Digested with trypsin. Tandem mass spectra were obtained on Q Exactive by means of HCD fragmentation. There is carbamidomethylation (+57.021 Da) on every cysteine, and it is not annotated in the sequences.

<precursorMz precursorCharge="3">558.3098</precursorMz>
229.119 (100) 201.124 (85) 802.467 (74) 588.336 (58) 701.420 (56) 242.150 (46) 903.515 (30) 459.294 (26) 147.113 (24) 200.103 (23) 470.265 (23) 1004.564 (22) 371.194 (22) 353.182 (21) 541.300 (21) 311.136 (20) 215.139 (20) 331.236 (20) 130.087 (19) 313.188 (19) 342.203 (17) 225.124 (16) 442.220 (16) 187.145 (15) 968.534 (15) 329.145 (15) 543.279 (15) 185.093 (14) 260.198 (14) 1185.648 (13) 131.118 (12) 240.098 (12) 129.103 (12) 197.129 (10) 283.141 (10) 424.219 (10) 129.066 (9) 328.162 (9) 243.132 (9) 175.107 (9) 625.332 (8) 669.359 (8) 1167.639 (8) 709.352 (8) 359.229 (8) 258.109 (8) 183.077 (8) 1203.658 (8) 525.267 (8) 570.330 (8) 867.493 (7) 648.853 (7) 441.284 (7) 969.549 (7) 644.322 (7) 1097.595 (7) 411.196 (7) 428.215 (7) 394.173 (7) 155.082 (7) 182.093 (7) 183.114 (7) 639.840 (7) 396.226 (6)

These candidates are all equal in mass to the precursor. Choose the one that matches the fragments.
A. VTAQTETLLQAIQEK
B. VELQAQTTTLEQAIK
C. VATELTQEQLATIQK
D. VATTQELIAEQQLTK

Chosen: B (VELQAQTTTLEQAIK). Matched fragment ions of the b and y series: 3 for A, 15 for B, 1 for C and 1 for D.

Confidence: 0.99
Assignments: 229.12 = b_2, 201.12 = a_2, 802.47 = y_7, 588.34 = y_5, 701.42 = y_6, 242.15 = LQ internal, 903.52 = y_8, 459.29 = y_4, 147.11 = y_1, 200.10 = QA internal, 470.27 = b_4, 1004.56 = y_9, 371.19 = ELQ internal, 353.18 = ELQ-H2O internal, 541.30 = b_5, 311.14 = EQA-H2O internal, 215.14 = TL internal, 331.24 = y_3, 130.09 = y_1-NH3, 313.19 = LQA internal, 342.20 = b_3, 225.12 = EL-H2O internal, 187.15 = TL-CO internal, 329.15 = EQA internal, 260.20 = y_2, 1185.65 = y_11-H2O, 240.10 = EQ-H2O internal, 129.10 = y_1-H2O, 197.13 = TL-H2O internal, 328.16 = QAQ internal, 243.13 = EL internal, 669.36 = b_6, 258.11 = EQ internal, 1203.66 = y_11, 570.33 = y_5-H2O, 441.28 = y_4-H2O